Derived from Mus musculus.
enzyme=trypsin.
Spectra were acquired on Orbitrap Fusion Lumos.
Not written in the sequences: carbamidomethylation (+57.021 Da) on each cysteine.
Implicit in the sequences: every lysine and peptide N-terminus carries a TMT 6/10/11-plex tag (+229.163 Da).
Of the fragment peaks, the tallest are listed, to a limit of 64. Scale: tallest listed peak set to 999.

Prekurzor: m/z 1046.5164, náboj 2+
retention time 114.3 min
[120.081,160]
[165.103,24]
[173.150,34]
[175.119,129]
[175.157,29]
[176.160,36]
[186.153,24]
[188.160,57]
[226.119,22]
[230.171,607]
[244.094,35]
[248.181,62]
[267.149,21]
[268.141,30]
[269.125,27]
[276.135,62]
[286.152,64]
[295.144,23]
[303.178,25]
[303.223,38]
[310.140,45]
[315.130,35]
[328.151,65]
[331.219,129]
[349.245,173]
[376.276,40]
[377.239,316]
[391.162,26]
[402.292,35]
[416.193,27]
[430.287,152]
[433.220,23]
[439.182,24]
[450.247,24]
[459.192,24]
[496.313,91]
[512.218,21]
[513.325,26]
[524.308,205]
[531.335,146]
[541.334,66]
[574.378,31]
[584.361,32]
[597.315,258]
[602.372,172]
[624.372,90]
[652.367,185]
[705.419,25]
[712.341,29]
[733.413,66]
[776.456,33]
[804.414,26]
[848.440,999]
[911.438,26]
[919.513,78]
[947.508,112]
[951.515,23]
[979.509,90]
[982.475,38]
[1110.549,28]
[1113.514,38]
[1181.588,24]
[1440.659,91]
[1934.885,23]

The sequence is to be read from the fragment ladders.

The precursor, m/z 1046.5164 with charge state 2+, has neutral mass 2091.018 Da.

y-ion ladder, read starting at the C-terminus, from H2O plus a proton (19.018):
y1 175.119: +156.101 = R
y2 303.178: +128.059 = Q
y3 450.247: +147.069 = F
y4 597.315: +147.068 = F
y5 712.341: +115.026 = D
y7 911.438: +199.097 = maybe A + Q; order not shown
y8 982.475: +71.037 = A
y9 1113.514: +131.039 = M
y(n) 1440.659: +327.145 = a stretch that the mass alone does not identify
MH+ - last y ion: 651.37 = a stretch that the mass alone does not identify

b-ion series, N-terminus onward, starting at 1.007 (a proton):
b1 377.239: +376.232 = F with the terminal +229.16
b2 524.308: +147.069 = F
b3 652.367: +128.059 = Q
b(n) 979.509: +327.142 = a stretch that the mass alone does not identify
b(n) 1110.549: +131.040 = M
b(n) 1181.588: +71.039 = A

Putting the steps together: FFQ(327.142 Da)MA(199.097 Da)DFFQR. This is not a full sequence.

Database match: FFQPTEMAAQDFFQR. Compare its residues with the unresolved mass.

PTE weighs 327.143, for the gap of 327.142.
AQ weighs 199.096, for the gap of 199.097.
Its calculated mass is 2091.009 Da, and the precursor gives 2091.018.

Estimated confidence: confident
Marked peaks: 120.08 imm(F), 175.12 y1, 230.17 cleaved tag, 286.15 y2-NH3, 303.18 y2, 310.14 PTE-H2O internal, 315.13 AQD internal, 328.15 PTE internal, 349.25 a1, 377.24 b1, 391.16 QDF internal, 433.22 y3-NH3, 450.25 y3, 459.19 PTEM internal, 496.31 a2, 524.31 b2, 597.32 y4, 624.37 a3, 652.37 b3, 712.34 y5, 911.44 y7, 951.52 a6, 979.51 b6, 982.48 y8, 1110.55 b7, 1113.51 y9, 1181.59 b8, 1440.66 y12